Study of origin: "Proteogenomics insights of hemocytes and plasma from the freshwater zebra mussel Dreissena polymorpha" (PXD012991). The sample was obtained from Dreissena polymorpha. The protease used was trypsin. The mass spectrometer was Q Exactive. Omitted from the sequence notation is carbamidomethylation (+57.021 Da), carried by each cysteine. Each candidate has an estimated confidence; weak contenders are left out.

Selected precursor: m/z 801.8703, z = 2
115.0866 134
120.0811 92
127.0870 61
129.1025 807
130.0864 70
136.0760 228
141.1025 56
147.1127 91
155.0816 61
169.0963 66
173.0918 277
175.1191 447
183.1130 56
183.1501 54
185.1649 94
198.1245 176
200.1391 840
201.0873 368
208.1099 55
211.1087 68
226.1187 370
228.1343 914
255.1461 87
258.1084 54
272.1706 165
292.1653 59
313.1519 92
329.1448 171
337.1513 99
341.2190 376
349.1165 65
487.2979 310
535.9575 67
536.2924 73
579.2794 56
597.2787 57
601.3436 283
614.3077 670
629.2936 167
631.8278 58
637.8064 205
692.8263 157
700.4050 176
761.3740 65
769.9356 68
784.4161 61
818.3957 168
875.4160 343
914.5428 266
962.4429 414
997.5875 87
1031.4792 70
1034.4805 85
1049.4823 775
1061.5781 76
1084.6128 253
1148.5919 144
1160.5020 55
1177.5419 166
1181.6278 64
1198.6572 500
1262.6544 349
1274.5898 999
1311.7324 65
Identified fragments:
175.1191,y1
272.1706,y2
614.3077,y6
761.3740,y7
818.3957,y8
875.4160,y9
962.4429,y10
1049.4823,y11
1177.5419,y12
1274.5898,y13
637.8064,y13++
201.0873,b2
329.1448,b3
255.1461,y2-NH3
597.2787,y6-NH3
1031.4792,y11-H2O
1160.5020,y12-NH3
629.2936,y13-NH3++
692.8263,y14-H2O++
173.0918,a2
127.0870,internal-PG-CO
155.0816,internal-PG
198.1245,internal-QP-CO
226.1187,internal-QP
258.1084,internal-EQ
313.1519,internal-PQS
120.0811,immonium F
Proposed sequence: AEQPQSSGGFPGGMPR (high)
Modified residues: none | Molecular formula: C67H103N21O23S | Calculated mass: 1601.7256 Da | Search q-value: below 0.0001 | Species: Dreissena polymorpha | Observed mass: 1601.726 Da | Order taken from the database: A1-E2, P11-M14